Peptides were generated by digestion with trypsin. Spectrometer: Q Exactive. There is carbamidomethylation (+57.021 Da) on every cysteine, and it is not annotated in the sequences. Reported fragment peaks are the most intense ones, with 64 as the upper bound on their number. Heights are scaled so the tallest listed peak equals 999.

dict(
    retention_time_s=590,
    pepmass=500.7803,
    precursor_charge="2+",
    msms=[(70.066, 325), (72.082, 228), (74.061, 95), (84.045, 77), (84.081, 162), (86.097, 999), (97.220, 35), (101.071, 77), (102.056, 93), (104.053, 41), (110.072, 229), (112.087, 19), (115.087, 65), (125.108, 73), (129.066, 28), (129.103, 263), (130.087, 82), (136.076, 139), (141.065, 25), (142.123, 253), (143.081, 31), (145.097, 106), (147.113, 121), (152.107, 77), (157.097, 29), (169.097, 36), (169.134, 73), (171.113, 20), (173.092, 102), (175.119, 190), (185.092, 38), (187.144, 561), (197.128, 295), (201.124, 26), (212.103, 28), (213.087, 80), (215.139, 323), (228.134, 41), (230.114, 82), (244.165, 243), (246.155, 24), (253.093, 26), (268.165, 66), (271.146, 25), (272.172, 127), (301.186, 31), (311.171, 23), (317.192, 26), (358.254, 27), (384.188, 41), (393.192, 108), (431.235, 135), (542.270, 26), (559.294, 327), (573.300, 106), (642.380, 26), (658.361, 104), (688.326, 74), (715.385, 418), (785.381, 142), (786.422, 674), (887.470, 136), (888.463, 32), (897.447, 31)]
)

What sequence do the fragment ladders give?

Taking the precursor at m/z 500.7803 with its charge of 2+, we get a neutral mass of 999.546 Da.

The y ions, taken from the C-terminus, build up from water plus a proton (19.018):
y1 175.119: +156.101 = R
y2 246.155: +71.036 = A
y3 317.192: +71.037 = A
y4 431.235: +114.043 = N
y5 559.294: +128.059 = Q
y6 658.361: +99.067 = V
y7 715.385: +57.024 = G
y8 786.422: +71.037 = A
y9 887.470: +101.048 = T
Gap between the last y ion and the whole peptide (MH+): 113.08 = L/I

The matched peptide reads LTAGVQNAAR and has a calculated mass of 999.546 Da. The steps do not tell L from I, so the letters chosen there are not shown by the ladders.

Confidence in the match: 99%
Peaks accounted for: immonium V 72.082; immonium T 74.061; immonium Q-NH3 84.045; immonium L/I 86.097; immonium Q 101.071; immonium R-NH3 112.087; int. AA-CO 115.087; int. AG 129.066; int. GV-CO 129.103; int. AA 143.081; int. TA-CO 145.097; int. GV 157.097; int. TA 173.092; y1+ 175.119; a2+ 187.144; b2-H2O+ 197.128; int. TAG-H2O 212.103; b2+ 215.139; int. VQ 228.134; int. TAG 230.114; y2+ 246.155; b3-H2O+ 268.165; y3+ 317.192; y4+ 431.235; y5-NH3+ 542.270; y5+ 559.294; y6+ 658.361; y7+ 715.385; y8+ 786.422; y9+ 887.470